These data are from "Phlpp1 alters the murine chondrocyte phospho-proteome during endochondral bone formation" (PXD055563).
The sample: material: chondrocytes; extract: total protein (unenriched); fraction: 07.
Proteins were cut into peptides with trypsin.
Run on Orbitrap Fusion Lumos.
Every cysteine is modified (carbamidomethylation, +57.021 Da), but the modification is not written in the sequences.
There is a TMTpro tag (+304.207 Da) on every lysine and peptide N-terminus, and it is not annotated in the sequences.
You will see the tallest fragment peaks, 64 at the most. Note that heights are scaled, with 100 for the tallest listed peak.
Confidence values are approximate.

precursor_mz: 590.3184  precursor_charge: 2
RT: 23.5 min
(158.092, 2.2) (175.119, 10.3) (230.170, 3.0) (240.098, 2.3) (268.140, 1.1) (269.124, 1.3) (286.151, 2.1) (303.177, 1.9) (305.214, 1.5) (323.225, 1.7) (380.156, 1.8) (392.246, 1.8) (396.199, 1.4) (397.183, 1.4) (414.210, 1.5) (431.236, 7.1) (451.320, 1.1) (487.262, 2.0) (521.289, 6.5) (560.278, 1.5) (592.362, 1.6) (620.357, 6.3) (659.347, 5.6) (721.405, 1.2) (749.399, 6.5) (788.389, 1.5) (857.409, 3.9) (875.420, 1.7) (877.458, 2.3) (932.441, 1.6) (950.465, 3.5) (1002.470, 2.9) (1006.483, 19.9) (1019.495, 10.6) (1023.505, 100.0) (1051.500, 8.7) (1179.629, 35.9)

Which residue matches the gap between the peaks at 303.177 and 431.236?
gap=128.059; residue=glutamine (Q); residue mass=128.059

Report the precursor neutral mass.
Neutral mass: 1178.622 Da; formula: (m/z − 1.00728) × 2.

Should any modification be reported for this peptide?
No reportable modification.

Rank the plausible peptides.
1. SEVEQQR (99%)

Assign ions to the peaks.
  175.12 y1
  303.18 y2
  431.24 y3
  560.28 y4
  659.35 y5
  788.39 y6
  392.25 b1
  521.29 b2
  620.36 b3
  749.40 b4
  877.46 b5
  158.09 y1-NH3
  286.15 y2-NH3
  414.21 y3-NH3
  592.36 a3
  721.41 a4
  1179.63 precursor
  305.21 whole tag

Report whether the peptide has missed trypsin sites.
None.